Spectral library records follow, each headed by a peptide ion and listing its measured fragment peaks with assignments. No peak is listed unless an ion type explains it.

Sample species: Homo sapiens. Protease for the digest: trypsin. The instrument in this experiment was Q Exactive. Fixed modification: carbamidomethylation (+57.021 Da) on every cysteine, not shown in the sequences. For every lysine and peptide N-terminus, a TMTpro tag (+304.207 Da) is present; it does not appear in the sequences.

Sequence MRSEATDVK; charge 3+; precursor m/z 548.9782
1194.604; 22 b8 / 1095.538; 100 b7 / 1078.516; 26 b7-NH3 / 862.437; 14 b5-NH3 /
837.495; 12 y5 / 808.424; 8 b4 / 791.400; 23 b4-NH3 / 766.459; 14 y4 /
665.414; 26 y3 / 575.328; 6 b2-NH3 / 451.318; 82 y1 / 436.254; 7 b1 /
404.717; 8 b4++ / 305.213; 27 whole tag
Confidence: 99%

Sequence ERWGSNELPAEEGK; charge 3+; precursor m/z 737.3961
1276.656; 100 b8 / 1248.662; 39 a8 / 1163.574; 73 b7 / 934.515; 99 y6 /
837.463; 23 y5 / 766.425; 23 y4 / 758.425; 8 b3-H2O / 637.382; 33 y3 /
582.292; 9 b7++ / 508.341; 44 y2 / 451.317; 9 y1 / 434.257; 5 b1 /
427.181; 6 int. PAEE
Confidence: 99%